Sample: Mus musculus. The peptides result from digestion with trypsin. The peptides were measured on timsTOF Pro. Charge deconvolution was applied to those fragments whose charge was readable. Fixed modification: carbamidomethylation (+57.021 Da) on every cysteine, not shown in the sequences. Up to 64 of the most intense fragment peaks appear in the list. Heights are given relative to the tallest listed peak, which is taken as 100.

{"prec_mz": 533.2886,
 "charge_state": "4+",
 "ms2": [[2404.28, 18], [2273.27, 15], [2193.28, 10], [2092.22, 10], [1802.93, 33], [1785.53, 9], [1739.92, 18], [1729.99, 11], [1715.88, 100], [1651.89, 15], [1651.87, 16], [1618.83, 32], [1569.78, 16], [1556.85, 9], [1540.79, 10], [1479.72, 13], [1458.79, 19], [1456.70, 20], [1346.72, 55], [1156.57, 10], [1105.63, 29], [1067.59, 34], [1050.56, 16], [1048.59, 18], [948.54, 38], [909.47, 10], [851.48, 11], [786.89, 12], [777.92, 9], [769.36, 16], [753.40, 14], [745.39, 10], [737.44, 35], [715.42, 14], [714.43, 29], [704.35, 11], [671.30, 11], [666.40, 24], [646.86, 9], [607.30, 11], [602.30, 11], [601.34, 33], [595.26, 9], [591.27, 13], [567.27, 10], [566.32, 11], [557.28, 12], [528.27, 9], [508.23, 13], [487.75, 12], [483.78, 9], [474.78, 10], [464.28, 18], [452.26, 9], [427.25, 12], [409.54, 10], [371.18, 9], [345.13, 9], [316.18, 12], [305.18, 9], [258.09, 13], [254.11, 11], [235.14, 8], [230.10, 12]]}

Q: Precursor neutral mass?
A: 2129.125 Da, obtained as 4 × (m/z − 1.00728).

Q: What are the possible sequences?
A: TLLSPCLHM[Oxidation]LPHLHFGLK [90%]; else TLLSP[Oxidation]CLHMLPHLHFGLK [5%]
Localization is not certain.

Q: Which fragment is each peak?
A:
- 464.28: y4
- 601.34: y5
- 714.43: y6
- 851.48: y7
- 948.54: y8
- 474.78: y8 2+
- 1458.79: y12
- 1618.83: y13
- 1715.88: y14
- 1802.93: y15
- 1651.89: y14-CH4SO
- 371.18: int(PCL)
- 508.23: int(PCLH)